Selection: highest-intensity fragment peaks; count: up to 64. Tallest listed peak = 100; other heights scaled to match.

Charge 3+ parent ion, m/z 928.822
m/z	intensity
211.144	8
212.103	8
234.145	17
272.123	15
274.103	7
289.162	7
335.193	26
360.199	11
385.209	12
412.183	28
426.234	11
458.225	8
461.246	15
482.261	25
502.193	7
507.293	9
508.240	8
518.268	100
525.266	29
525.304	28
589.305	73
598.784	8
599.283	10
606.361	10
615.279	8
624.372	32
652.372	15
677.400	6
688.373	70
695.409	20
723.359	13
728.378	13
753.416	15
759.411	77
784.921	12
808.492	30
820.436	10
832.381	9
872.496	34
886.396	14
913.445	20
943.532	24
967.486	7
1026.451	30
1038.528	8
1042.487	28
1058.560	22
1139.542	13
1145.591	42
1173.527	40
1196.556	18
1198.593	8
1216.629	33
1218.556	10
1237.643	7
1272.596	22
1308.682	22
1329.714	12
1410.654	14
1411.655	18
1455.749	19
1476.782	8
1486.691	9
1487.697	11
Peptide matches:
1. AGSPLVVALGENEAFLASDALAVAGTANR (0.99)
Mods: none
Share of listed intensity explained: 57%
Organism: Cupriavidus necator
Neutral mass: 2783.444 Da
Order not shown by the fragments: A1-L5, G10-E13, N28-R29
Matched peaks: 518.268 is y5; 759.411 is y8; 589.305 is y6; 688.373 is y7; 1145.591 is y12; 872.496 is y9; 1216.629 is y13; 624.372 is b7; 808.492 is b9; 525.304 is b6; 943.532 is y10; 1308.682 is b14; 1058.560 is y11; 695.409 is b8; 1455.749 is b15; 461.246 is y4; 1329.714 is y14; 426.234 is b5; 360.199 is y3; 606.361 is b7-H2O; 507.293 is b6-H2O; 1476.782 is y15; 211.144 is int PL; 274.103 is int ASD; 289.162 is y2; 1237.643 is b13; 677.400 is b8-H2O

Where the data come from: The sample was taken from Cupriavidus necator H16. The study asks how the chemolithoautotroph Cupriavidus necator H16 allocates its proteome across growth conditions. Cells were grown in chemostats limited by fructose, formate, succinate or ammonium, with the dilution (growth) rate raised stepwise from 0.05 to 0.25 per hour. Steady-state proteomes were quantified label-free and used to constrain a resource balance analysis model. The sample: strain: H16 (DSM 428); genome: GCA_000009285.2; material: whole cells; setting: chemostat steady state; medium: minimal medium, ammonium limitation (fructose carbon source); dilution rate: 0.25 per hour. The proteins were cleaved with trypsin. Which instrument and fragmentation? Q Exactive HF and HCD.